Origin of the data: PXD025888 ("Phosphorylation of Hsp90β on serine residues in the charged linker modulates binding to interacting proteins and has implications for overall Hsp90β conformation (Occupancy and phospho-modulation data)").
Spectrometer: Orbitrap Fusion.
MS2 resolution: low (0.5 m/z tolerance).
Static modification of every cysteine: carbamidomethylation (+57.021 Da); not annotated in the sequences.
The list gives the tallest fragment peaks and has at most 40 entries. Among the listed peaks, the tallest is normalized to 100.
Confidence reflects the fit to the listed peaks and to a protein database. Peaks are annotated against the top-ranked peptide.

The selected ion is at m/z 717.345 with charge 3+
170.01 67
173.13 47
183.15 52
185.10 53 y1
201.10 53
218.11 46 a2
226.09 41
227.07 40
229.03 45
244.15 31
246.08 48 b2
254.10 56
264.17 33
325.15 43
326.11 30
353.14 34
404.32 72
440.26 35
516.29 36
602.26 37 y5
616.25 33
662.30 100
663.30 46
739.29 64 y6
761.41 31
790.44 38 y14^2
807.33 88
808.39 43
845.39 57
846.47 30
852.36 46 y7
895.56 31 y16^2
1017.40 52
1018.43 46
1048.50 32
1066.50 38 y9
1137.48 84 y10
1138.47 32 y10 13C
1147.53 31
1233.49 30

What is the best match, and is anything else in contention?
NMDPLNDNVATLLHQSSDR[+10.0083] (high)